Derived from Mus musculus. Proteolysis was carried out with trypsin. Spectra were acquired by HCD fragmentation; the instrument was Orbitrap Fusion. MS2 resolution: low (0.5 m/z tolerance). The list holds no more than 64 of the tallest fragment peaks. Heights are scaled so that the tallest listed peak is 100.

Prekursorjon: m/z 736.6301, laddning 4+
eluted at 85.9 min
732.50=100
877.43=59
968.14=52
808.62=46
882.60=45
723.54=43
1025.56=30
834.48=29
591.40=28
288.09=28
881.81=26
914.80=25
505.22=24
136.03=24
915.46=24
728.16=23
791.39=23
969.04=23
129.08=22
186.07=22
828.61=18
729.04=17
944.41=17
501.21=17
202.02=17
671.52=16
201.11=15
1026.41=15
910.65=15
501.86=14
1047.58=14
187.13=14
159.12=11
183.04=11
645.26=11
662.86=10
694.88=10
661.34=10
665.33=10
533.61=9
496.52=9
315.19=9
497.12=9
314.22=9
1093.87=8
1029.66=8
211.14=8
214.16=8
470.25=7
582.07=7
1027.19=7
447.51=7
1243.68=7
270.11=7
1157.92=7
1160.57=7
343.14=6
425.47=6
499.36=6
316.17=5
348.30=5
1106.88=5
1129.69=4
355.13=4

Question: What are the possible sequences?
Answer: NSLKEANHDGDFGITLTELRALMELR - near certain, 99%

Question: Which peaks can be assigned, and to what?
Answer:
202.02: b2
270.11: y2-H2O
288.09: y2
315.19: b3
501.21: y8++
505.22: b9++
591.40: b11++
661.34: y5
723.54: y12++
732.50: y6
791.39: b15-H2O++ or y21+++
808.62: y14++
834.48: y22+++
877.43: y23+++ or b8-NH3
881.81: y15++
968.14: y17++
1025.56: y18++
1093.87: y19++
1106.88: b20++

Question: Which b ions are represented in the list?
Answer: b2, b3, b9, b11 and b20.

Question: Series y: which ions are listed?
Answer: y2, y5, y6, y8, y12, y14, y15, y17, y18, y19 and y22.

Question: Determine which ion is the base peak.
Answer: m/z 732.50 represents y6, namely the last 6 residues (ALMELR), charge 1+.